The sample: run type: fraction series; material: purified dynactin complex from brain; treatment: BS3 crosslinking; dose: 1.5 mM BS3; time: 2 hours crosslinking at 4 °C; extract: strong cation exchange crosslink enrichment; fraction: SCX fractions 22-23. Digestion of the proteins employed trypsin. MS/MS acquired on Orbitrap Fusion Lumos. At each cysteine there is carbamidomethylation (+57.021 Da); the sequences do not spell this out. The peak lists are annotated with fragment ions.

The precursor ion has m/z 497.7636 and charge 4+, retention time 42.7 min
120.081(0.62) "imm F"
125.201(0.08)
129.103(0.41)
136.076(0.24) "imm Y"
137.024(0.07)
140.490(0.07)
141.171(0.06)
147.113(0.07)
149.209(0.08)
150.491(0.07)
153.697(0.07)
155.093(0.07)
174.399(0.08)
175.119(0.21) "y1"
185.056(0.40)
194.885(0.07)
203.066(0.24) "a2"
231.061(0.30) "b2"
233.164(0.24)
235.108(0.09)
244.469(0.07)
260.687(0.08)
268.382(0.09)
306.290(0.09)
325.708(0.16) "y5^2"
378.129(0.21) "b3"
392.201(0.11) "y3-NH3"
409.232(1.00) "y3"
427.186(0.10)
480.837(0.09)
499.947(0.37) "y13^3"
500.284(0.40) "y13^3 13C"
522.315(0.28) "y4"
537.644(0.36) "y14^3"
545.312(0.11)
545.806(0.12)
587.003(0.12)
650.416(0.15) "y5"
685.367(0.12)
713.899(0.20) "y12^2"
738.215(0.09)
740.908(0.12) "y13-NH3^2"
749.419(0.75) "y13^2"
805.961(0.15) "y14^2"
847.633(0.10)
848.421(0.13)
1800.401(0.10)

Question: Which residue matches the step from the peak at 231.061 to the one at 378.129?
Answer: For a gap of 147.068, the match is phenylalanine (F), with residue mass 147.068.

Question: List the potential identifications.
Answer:
1) DDFIAGRPTTTYKLPHR | almost certain

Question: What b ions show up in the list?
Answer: b2 and b3.

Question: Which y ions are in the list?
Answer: y1, y3, y4, y5, y12, y13 and y14.

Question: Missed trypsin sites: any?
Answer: Missed cleavages: 1; C-terminal to K13.